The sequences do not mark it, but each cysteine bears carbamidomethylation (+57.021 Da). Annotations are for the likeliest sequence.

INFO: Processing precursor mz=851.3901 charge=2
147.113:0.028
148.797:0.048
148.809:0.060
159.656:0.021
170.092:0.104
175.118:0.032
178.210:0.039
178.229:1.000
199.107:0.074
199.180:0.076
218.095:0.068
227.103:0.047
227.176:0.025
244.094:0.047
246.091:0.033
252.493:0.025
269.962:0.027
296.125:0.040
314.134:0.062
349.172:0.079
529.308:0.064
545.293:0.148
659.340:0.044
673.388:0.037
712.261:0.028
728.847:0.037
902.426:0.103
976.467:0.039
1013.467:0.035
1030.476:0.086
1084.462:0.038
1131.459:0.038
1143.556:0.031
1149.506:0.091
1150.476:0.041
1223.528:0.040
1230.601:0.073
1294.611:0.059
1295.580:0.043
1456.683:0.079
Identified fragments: 147.113 y1 +K, 349.172 y3 +SD, 545.293 y5 +PV, 659.340 y6 +N, 902.426 y8 +NE, 1030.476 y9 +Q, 1143.556 y10 +L, 1230.601 y11 +S, 1456.683 y13 +PE, 728.847 y13^2+, 246.091 b2 +NM, 1013.467 y9-NH3, 218.095 a2, 296.125 int(PES-H2O), 314.134 int(PES)
Candidates:
1. NMPESLQNENPVSDK (confidence 0.99)
PTMs: none
Mass error: -1.1 ppm
Matched intensity: 31%
Bonds covered: 9 of 14
Precursor neutral mass: 1700.766 Da

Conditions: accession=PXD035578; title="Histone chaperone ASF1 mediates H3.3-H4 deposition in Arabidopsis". Derived from Arabidopsis thaliana. Sample conditions: strain: Col-0; method: IP-MS, 140 min gradient, Orbitrap. Proteins were digested with trypsin. Which fragmentation method? HCD.